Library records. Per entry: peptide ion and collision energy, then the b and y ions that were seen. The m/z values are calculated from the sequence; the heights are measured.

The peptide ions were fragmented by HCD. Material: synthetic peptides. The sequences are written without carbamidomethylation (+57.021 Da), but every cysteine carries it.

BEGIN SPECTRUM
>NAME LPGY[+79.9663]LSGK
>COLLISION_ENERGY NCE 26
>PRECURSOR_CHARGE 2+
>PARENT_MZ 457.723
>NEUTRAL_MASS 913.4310
#mz;Rel. Int.;Ion
211.144;20;b2
401.181;999;y7++
511.195;10;b4
704.302;130;y6
801.354;140;y7
END SPECTRUM

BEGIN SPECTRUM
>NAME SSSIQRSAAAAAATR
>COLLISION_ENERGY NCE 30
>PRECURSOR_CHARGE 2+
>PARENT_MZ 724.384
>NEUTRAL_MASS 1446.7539
#mz;Rel. Int.;Ion
175.119;853;y1
262.103;97;b3
276.167;97;y2
347.204;122;y3
418.241;97;y4
480.249;122;b10++
489.278;73;y5
515.767;292;b11++
537.294;97;y11++
551.286;317;b12++
560.315;268;y6
631.352;146;y7
637.352;122;y13++
659.347;317;b6
702.389;755;y8
789.421;999;y9
888.453;73;b9
959.490;97;b10
1030.528;268;b11
1101.565;439;b12
1172.602;292;b13
1273.650;414;b14
END SPECTRUM

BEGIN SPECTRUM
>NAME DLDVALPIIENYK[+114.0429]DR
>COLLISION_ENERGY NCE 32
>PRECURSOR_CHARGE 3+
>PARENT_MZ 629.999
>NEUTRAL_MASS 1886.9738
#mz;Rel. Int.;Ion
175.119;50;y1
229.118;350;b2
290.146;50;y2
344.145;470;b3
443.214;50;b4
514.251;80;b5
526.262;40;y7++
532.284;90;y3
582.804;20;y8++
627.335;50;b6
631.330;999;y9++
687.872;170;y10++
695.347;110;y4
723.391;20;y11++
724.388;10;b7
809.390;270;y5
938.433;490;y6
1051.517;649;y7
1164.601;160;y8
1261.654;949;y9
1374.738;10;y10
1445.775;20;y11
END SPECTRUM

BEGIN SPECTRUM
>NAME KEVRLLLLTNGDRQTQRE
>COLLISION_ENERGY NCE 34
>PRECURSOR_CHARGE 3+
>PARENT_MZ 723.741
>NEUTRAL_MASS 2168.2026
#mz;Rel. Int.;Ion
148.060;466;y1
304.162;67;y2
370.245;200;b6++
409.217;999;y6++
426.787;266;b7++
483.329;133;b8++
495.242;67;y8++
513.314;133;b4
533.268;200;y4
602.787;67;y10++
626.398;67;b5
659.329;133;y11++
661.326;200;y5
715.871;266;y12++
739.482;200;b6
754.949;133;b13++
772.413;266;y13++
817.427;67;y6
828.955;400;y14++
852.567;333;b7
933.531;133;b16++
965.651;133;b8
END SPECTRUM

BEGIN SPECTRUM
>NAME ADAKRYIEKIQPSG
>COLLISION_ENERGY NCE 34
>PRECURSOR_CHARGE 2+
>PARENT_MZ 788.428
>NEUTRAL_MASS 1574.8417
#mz;Rel. Int.;Ion
163.071;270;y2
187.071;30;b2
258.108;20;b3
260.124;999;y3
388.183;80;y4
474.251;30;b8++
538.298;240;b9++
542.305;70;b5
594.840;180;b10++
629.362;30;y6
658.870;390;b11++
695.396;110;y12++
705.368;50;b6
707.396;80;b12++
818.452;110;b7
947.495;240;b8
1075.589;350;b9
1188.674;230;b10
1316.732;450;b11
END SPECTRUM

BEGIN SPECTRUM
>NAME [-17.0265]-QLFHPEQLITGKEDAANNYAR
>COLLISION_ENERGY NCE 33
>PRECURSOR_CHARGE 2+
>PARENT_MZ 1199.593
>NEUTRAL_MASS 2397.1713
#mz;Rel. Int.;Ion
175.119;170;y1
246.156;60;y2
372.192;10;b3
409.219;60;y3
509.251;999;b4
523.262;60;y4
606.303;30;b5
637.305;70;y5
708.342;100;y6
735.346;230;b6
768.394;10;y14++
779.379;659;y7
832.424;40;y15++
863.405;300;b7
894.406;150;y8
896.945;20;y16++
945.471;370;y17++
976.489;240;b8
995.487;10;b18++
1014.001;70;y18++
1023.449;150;y9
1087.535;10;y19++
1089.573;180;b9
1151.544;70;y10
1190.620;90;b10
1208.565;300;y11
1247.642;10;b11
1309.613;480;y12
1375.737;30;b12
1422.697;270;y13
1504.779;20;b13
1535.781;160;y14
1619.806;50;b14
1663.840;80;y15
1792.882;40;y16
1889.935;300;y17
END SPECTRUM

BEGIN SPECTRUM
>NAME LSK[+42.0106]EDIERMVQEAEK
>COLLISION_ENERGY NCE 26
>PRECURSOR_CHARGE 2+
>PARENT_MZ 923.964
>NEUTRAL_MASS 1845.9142
#mz;Rel. Int.;Ion
147.113;440;y1
276.155;410;y2
347.193;699;y3
476.235;509;y4
604.294;410;y5
615.298;330;b5
616.819;100;y10++
622.321;90;b10++
674.332;130;y11++
686.350;160;b11++
703.362;100;y6
750.872;509;b12++
786.390;360;b13++
823.906;430;y13++
850.912;470;b14++
867.422;440;y14++
990.504;280;y8
1119.546;120;y9
1232.630;549;y10
1243.635;999;b10
1371.694;609;b11
1476.700;340;y12
1500.736;749;b12
1571.773;699;b13
1700.816;539;b14
END SPECTRUM

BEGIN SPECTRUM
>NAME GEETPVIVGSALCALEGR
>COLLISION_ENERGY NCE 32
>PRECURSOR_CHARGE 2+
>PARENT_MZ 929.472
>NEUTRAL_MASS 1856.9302
#mz;Rel. Int.;Ion
175.119;30;y1
187.071;220;b2
232.140;130;y2
316.114;100;b3
361.183;70;y3
417.162;80;b4
474.267;30;y4
514.214;20;b5
545.304;40;y5
613.283;60;b6
705.335;90;y6
721.395;30;y14++
726.367;60;b7
818.419;130;y7
825.435;30;b8
889.456;100;y8
976.488;170;y9
1033.510;999;y10
1132.578;839;y11
1245.662;450;y12
1344.730;80;y13
1441.783;579;y14
1542.831;20;y15
1671.873;10;y16
END SPECTRUM

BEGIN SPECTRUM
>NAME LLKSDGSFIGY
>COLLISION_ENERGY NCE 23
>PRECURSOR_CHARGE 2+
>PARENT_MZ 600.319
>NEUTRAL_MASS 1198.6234
#mz;Rel. Int.;Ion
182.081;400;y1
227.175;190;b2
239.103;999;y2
352.187;170;y3
355.270;40;b3
424.729;110;b8++
442.302;40;b4
481.271;140;b9++
499.255;30;y4
509.782;240;b10++
543.777;20;y10++
557.329;30;b5
586.287;20;y5
614.351;30;b6
643.309;30;y6
701.383;70;b7
845.368;120;y8
848.451;599;b8
961.535;729;b9
973.463;390;y9
1018.557;250;b10
1086.547;60;y10
END SPECTRUM

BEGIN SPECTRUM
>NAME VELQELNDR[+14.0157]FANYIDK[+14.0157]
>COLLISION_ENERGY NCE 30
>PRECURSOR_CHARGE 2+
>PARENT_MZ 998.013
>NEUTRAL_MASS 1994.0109
#mz;Rel. Int.;Ion
161.128;959;y1
229.118;619;b2
276.155;649;y2
342.202;220;b3
389.239;360;y3
470.261;130;b4
527.788;170;y8++
552.303;250;y4
599.304;170;b5
665.344;30;b11++
666.346;190;y5
698.865;290;y11++
712.388;40;b6
722.365;50;b12++
737.383;170;y6
763.386;40;y12++
803.897;120;b13++
827.415;140;y13++
883.957;879;y14++
884.451;999;y7
941.457;140;b8
948.479;140;y15++
1054.568;440;y8
1111.574;100;b9
1169.595;50;y9
1283.638;50;y10
1329.680;120;b11
1396.722;110;y11
1443.723;140;b12
1525.765;50;y12
1606.786;170;b13
1719.870;120;b14
1834.897;250;b15
END SPECTRUM

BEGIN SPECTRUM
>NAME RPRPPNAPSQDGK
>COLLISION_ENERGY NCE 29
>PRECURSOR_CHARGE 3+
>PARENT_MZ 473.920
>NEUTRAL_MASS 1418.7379
#mz;Rel. Int.;Ion
147.113;60;y1
204.134;320;y2
254.161;20;b2
316.156;10;y6++
319.161;40;y3
359.709;10;b6++
395.228;20;b7++
487.270;70;b9++
551.299;140;b10++
608.813;999;b11++
631.305;50;y6
632.326;90;y12++
637.323;230;b12++
1010.490;10;y10
END SPECTRUM

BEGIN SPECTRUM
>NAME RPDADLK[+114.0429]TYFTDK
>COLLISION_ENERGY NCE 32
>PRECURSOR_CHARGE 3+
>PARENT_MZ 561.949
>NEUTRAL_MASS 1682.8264
#mz;Rel. Int.;Ion
147.113;130;y1
254.161;60;b2
262.140;190;y2
363.187;330;y3
369.188;150;b3
387.687;10;y6++
440.225;70;b4
455.741;50;b7++
506.265;40;b8++
508.756;90;y7++
510.256;370;y4
555.252;959;b5
565.298;80;y8++
668.336;460;b6
673.319;400;y5
764.370;20;y12++
774.367;999;y6
910.474;70;b7
1016.505;90;y7
END SPECTRUM